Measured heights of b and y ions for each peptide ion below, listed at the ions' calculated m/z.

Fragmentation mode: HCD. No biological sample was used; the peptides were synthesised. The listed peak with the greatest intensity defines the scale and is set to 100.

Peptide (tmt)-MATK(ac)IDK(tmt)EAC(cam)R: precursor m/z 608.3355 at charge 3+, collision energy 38
175.119 44 <y1>
335.150 5 <y2>
361.211 25 <b1>
406.187 30 <y3>
432.248 16 <b2>
446.747 100 <y5^2>
504.261 9 <y6^2>
533.295 17 <b3>
535.229 5 <y4>
560.803 5 <y7^2>
644.889 13 <b7^2>
645.856 7 <y8^2>
696.379 15 <y9^2>
703.401 22 <b4>
709.410 32 <b8^2>
731.898 32 <y10^2>
744.928 17 <b9^2>
816.485 12 <b5>
824.944 25 <b10^2>
892.487 8 <y5>
931.512 29 <b6>
1007.514 7 <y6>
1120.598 3 <y7>

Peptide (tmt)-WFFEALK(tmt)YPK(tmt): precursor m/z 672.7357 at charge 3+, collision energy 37
376.276 27 <y1>
416.250 41 <b1>
473.328 100 <y2>
497.328 15 <y4^2>
553.871 9 <y5^2>
563.318 24 <b2>
589.389 30 <y6^2>
636.392 42 <y3>
653.910 12 <y7^2>
690.908 47 <b7^2>
710.386 13 <b3>
727.445 24 <y8^2>
772.439 31 <b8^2>
800.979 46 <y9^2>
839.429 26 <b4>
910.466 23 <b5>
993.650 11 <y4>
1023.550 17 <b6>
1106.734 6 <y5>
1177.771 7 <y6>
1306.813 3 <y7>
1380.808 3 <b7>
1453.882 3 <y8>

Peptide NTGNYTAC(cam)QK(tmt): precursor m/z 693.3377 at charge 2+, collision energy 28
216.098 39 <b2>
376.276 36 <y1>
387.162 20 <b4>
500.260 10 <y6^2>
504.334 25 <y2>
550.226 28 <b5>
585.792 18 <y8^2>
636.316 16 <y9^2>
651.273 11 <b6>
664.365 81 <y3>
735.402 80 <y4>
836.450 100 <y5>
999.513 23 <y6>

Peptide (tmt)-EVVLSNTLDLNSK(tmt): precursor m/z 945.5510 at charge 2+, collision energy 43
359.213 100 <b1>
376.276 20 <y1>
458.281 87 <b2>
463.308 21 <y2>
557.350 60 <b3>
577.351 15 <y3>
670.434 21 <b4>
690.435 21 <y4>
757.466 10 <b5>
805.462 8 <y5>
871.509 5 <b6>
918.546 4 <y6>
972.556 3 <b7>
1019.593 2 <y7>
1133.636 1 <y8>
1200.667 6 <b9>
1220.668 3 <y9>
1333.752 2 <y10>
1432.821 1 <y11>

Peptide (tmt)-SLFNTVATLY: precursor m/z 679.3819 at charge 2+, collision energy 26
182.081 8 <y1>
295.165 30 <y2>
396.213 7 <y3>
430.286 2 <b2>
467.250 5 <y4>
577.355 7 <b3>
691.398 18 <b4>
792.445 100 <b5>
891.514 66 <b6>
962.551 71 <b7>
1063.599 72 <b8>
1176.683 2 <b9>

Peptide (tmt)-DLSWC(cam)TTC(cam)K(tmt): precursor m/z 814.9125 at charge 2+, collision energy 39
345.197 100 <b1>
376.276 25 <y1>
458.281 30 <b2>
536.306 14 <y2>
545.313 37 <b3>
637.354 9 <y3>
731.393 8 <b4>
738.402 7 <y4>
891.423 7 <b5>
898.432 6 <y5>
1171.544 3 <y7>

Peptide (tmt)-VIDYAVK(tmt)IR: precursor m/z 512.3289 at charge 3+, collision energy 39
175.119 32 <y1>
288.203 3 <y2>
323.234 1 <y3^2>
329.239 17 <b1>
372.768 3 <y4^2>
408.287 4 <y5^2>
442.323 8 <b2>
489.819 100 <y6^2>
547.332 4 <y7^2>
557.350 63 <b3>
603.874 19 <y8^2>
624.392 28 <b7^2>
645.461 3 <y3>
680.934 12 <b8^2>
720.413 14 <b4>
744.529 3 <y4>
791.450 12 <b5>
815.566 3 <y5>
890.518 3 <b6>
978.630 2 <y6>
1093.657 3 <y7>
1206.741 3 <y8>